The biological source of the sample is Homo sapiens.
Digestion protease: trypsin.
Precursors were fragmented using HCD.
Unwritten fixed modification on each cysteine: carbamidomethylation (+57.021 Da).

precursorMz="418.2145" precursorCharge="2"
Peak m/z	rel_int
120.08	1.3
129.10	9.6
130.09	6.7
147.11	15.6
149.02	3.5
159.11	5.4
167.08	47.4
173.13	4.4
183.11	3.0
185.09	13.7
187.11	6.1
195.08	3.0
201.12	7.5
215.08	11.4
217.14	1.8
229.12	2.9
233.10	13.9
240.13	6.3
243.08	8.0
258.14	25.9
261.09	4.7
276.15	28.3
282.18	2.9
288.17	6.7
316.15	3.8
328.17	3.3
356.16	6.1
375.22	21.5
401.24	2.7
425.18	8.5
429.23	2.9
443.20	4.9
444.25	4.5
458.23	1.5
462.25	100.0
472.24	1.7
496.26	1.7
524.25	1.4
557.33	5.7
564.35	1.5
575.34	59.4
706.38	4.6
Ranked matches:
* EMLSVEK, probability 0.99
Chemical formula: C35H62N8O13S
Calculated monoisotopic mass: 834.4157 Da
Matched intensity: 76%
Protein's organism: Homo sapiens
Observed mass: 834.414 Da
Matched peaks:
147.11  y1+
276.15  y2+
375.22  y3+
462.25  y4+
575.34  y5+
288.17  y5++
706.38  y6+
261.09  b2+
129.10  y1-H2O+
130.09  y1-NH3+
258.14  y2-H2O+
444.25  y4-H2O+
557.33  y5-H2O+
243.08  b2-H2O+
356.16  b3-H2O+
443.20  b4-H2O+
233.10  a2+
159.11  internal SV-CO
173.13  internal LS-CO
183.11  internal LS-H2O
187.11  internal SV
201.12  internal LS
229.12  internal VE
316.15  internal SVE
429.23  internal LSVE